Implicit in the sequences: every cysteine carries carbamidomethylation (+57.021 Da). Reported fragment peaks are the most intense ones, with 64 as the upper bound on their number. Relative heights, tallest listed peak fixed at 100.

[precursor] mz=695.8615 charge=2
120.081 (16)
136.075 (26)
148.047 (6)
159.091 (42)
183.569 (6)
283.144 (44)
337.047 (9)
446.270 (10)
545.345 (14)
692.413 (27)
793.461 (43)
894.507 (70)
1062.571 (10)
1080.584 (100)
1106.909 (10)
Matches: {"YFWTTFVSLAR": 0.99}
Monoisotopic mass: 1389.7081 Da
Intensity explained: 93%
Fragment ions: 1080.584: y9; 894.507: y8; 283.144: a2; 793.461: y7; 159.091: imm. W; 692.413: y6; 136.075: imm. Y; 120.081: imm. F; 545.345: y5; 1062.571: y9-H2O; 446.270: y4

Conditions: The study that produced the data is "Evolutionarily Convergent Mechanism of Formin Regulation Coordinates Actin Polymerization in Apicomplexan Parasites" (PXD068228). The sample comes from Toxoplasma gondii ME49. Sample details: strain: ME49; extract: in-gel tryptic digest. The digesting enzyme was trypsin. Which instrument? Orbitrap Eclipse.